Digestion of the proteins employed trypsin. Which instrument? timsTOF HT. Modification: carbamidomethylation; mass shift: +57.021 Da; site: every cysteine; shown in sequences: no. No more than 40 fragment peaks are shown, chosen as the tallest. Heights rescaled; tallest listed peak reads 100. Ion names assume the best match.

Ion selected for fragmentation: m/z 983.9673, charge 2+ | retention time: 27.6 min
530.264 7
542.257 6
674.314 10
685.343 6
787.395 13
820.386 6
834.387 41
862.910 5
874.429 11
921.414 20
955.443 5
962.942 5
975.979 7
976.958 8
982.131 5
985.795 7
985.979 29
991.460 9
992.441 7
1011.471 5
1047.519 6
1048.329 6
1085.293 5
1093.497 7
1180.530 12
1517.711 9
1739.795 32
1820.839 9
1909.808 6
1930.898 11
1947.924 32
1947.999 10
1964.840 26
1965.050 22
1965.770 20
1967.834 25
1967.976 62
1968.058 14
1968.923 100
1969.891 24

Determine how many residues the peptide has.
21 residues in total.

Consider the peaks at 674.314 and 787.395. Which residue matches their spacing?
For a gap of 113.081, the match is leucine or isoleucine (L/I), with residue mass 113.084.

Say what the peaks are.
834.387  y8
921.414  y9
992.441  y10
1093.497  y11
1180.530  y12
1739.795  y19
530.264  b6
674.314  b8
787.395  b9
874.429  b10
1517.711  b17
1820.839  b20

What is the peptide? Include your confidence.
{"NITGGSGSLSTASPTDAESSK": "99%"}

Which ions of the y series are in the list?
y8, y9, y10, y11, y12 and y19.

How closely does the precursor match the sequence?
The m/z calculates to 983.9636, so the error is +3.7 ppm.

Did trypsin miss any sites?
Missed cleavages: none.